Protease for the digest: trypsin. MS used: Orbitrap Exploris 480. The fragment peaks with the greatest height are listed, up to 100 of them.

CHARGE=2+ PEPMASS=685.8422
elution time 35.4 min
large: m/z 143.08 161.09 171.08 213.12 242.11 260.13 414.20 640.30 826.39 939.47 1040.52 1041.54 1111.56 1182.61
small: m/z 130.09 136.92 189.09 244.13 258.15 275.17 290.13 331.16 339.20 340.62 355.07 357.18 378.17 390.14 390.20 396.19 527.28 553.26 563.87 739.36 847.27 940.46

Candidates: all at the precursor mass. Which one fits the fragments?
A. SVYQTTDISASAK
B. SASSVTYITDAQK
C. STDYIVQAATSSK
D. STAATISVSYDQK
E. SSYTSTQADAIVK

D

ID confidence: 0.99
Assignments:
y7: 826.39
b3-H2O: 242.11
y5: 640.30
y8: 939.47
b2-H2O: 171.08
y9: 1040.52
b3: 260.13
y10: 1111.56
a2: 161.09
b5-H2O: 414.20
int AA: 143.08
y4: 553.26
y2-NH3: 258.15
b2: 189.09
y6: 739.36
b4: 331.16
y2: 275.17
int TAA: 244.13
y3: 390.20
b6-H2O: 527.28
y1-NH3: 130.09